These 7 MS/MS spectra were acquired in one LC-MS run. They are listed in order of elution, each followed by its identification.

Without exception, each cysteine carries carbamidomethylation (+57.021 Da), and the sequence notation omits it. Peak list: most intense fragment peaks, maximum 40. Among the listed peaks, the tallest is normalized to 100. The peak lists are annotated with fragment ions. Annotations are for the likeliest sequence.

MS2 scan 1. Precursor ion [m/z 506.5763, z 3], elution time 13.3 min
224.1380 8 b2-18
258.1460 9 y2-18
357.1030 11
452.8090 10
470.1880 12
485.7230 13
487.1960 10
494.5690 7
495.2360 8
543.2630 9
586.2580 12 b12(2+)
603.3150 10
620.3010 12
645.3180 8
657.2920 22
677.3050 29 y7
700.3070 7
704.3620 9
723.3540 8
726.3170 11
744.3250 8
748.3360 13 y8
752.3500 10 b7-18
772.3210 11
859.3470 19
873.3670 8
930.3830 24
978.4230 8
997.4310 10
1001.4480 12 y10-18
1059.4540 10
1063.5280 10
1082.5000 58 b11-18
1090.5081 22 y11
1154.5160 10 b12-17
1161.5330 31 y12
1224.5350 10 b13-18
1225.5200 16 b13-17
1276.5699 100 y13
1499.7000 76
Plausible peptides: {"QLDAARDAGDSAAEK": "very likely, 90%"}
Modified residues: none | Elemental formula: C60H100N20O26 | Error: -3.1 ppm | Bond coverage: 6 of 14 | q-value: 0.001 | Precursor neutral mass: 1516.707 Da

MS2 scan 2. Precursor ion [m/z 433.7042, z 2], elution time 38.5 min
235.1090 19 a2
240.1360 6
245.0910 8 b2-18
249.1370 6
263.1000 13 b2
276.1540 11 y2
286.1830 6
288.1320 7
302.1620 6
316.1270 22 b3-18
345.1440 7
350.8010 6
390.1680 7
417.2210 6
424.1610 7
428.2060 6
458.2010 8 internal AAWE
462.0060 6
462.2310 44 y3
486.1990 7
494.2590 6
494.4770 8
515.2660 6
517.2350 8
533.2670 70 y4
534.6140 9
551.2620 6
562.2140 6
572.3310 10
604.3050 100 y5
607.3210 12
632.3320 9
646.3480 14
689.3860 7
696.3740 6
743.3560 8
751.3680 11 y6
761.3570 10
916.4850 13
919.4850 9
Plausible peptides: {"DFAAWEK": "near certain, 99%"}
Modified residues: none | Elemental formula: C41H55N9O12 | Error: -3.7 ppm | Bond coverage: 5 of 6 | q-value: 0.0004 | Precursor neutral mass: 865.394 Da

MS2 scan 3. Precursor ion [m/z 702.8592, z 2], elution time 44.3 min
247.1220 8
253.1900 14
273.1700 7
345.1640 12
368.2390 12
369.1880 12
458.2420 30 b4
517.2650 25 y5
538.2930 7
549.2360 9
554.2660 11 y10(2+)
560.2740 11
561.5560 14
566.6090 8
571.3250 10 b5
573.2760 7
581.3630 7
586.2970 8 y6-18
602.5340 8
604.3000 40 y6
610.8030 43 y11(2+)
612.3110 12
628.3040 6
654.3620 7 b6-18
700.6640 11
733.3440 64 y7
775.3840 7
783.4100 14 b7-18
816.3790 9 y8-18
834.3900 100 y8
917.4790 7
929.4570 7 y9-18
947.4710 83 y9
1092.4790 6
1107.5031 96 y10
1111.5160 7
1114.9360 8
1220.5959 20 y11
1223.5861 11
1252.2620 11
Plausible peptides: {"AIICLTESGSTPR": "near certain, 99%"}
Modified residues: only the fixed ones | Elemental formula: C58H101N17O21S | Error: -2.9 ppm | Bond coverage: 7 of 12 | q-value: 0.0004 | Precursor neutral mass: 1403.704 Da

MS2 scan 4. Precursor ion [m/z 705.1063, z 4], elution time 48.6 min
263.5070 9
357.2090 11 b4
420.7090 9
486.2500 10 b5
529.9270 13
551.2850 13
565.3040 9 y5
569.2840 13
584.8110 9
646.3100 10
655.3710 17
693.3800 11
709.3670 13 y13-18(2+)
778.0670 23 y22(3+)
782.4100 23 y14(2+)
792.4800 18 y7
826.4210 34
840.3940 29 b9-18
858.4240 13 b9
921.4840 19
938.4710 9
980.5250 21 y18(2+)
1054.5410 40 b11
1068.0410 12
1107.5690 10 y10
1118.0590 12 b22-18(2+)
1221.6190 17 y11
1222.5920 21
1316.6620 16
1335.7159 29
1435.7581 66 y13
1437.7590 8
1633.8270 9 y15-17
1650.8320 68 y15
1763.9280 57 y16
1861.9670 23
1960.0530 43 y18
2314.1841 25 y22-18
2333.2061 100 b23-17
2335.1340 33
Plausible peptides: {"SVAVEPTSSPVISQTINGEEVKPSPHK": "very likely, 90%"}
Modified residues: none | Elemental formula: C122H201N33O43 | Error: -21.1 ppm | Bond coverage: 11 of 26 | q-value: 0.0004 | Precursor neutral mass: 2816.396 Da

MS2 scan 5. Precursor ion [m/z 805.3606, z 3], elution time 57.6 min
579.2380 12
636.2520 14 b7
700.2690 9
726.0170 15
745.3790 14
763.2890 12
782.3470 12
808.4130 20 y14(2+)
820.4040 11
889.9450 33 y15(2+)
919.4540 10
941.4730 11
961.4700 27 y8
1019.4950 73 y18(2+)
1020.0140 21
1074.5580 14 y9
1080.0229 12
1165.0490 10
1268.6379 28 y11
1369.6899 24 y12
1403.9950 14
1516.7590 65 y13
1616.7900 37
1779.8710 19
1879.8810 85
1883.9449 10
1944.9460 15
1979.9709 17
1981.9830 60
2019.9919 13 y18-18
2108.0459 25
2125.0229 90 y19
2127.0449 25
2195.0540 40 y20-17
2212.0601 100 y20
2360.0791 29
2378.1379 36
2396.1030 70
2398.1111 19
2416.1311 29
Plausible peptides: {"SDSSGTTYVFTGHLSEINSHFK": "very likely, 90%"}
Modified residues: none | Elemental formula: C106H156N28O37 | Error: -24.3 ppm | Bond coverage: 10 of 21 | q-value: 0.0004 | Precursor neutral mass: 2413.060 Da

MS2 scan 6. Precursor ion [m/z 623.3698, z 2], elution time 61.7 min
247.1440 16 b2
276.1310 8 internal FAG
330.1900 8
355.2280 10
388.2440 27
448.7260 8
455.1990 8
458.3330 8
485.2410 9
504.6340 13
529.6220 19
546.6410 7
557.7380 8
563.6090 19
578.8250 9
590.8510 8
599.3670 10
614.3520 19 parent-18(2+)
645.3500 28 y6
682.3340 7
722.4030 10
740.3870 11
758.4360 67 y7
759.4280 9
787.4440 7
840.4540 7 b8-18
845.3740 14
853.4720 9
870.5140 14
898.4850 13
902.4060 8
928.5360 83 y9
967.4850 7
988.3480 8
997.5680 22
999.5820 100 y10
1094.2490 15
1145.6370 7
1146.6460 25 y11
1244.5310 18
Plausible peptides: {"VFAGLLEQGAIK": "very likely, 90%"}
Modified residues: none | Elemental formula: C58H96N14O16 | Error: +9.8 ppm | Bond coverage: 5 of 11 | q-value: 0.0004 | Precursor neutral mass: 1244.725 Da

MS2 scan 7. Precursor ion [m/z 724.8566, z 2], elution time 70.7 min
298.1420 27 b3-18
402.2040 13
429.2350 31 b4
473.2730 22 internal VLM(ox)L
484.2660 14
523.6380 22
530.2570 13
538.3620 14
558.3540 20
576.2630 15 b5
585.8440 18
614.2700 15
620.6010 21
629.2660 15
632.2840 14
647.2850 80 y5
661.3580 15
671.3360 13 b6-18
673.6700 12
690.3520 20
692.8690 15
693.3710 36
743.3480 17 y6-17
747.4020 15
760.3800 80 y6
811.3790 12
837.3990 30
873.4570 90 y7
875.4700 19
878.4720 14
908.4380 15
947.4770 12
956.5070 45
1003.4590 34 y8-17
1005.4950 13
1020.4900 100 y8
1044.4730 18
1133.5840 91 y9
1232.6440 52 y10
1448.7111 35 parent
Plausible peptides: {"DTVLM(ox)LIEEQNK": "very likely, 90%"}
Modified residues: oxidation on M5 | Elemental formula: C61H105N15O23S | Error: -16.7 ppm | Bond coverage: 6 of 11 | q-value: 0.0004 | Precursor neutral mass: 1447.699 Da

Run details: Cleaved with trypsin. Mass spectrometer: timsTOF Pro.